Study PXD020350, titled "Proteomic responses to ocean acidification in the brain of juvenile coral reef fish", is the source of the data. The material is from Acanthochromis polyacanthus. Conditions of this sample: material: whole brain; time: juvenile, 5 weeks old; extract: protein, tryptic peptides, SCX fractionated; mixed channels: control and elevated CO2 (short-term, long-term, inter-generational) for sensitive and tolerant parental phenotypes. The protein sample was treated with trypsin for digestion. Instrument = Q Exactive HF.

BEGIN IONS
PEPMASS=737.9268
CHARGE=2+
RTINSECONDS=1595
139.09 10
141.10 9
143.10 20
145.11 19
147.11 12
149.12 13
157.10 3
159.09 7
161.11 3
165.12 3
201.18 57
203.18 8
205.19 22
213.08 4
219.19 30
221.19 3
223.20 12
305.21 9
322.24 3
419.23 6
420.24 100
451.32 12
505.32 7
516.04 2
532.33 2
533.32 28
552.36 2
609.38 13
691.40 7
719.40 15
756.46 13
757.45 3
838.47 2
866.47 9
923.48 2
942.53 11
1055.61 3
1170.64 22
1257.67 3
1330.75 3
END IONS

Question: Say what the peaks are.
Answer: 451.32 [y1 +K(itraq8)], 552.36 [y2 +T], 609.38 [y3 +G], 756.46 [y4 +F], 942.53 [y5 +W], 1055.61 [y6 +I], 420.24 [b1 +(itraq8)-D], 533.32 [b2 +I], 719.40 [b3 +W], 866.47 [b4 +F], 923.48 [b5 +G], 505.32 [a2], 691.40 [a3], 838.47 [a4], 159.09 [imm(W)], 305.21 [cleaved tag]

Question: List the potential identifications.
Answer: (itraq8)-DIWFGTK(itraq8) (very high, 99%)

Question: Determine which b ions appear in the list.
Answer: b1, b2, b3, b4 and b5.

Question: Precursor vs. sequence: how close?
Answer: The m/z calculates to 737.9293, so the error is -3.4 ppm.

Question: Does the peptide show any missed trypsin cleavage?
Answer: No missed sites.

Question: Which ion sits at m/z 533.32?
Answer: The m/z 533.32 peak is b2, meaning the first 2 residues (DI), charge 1+.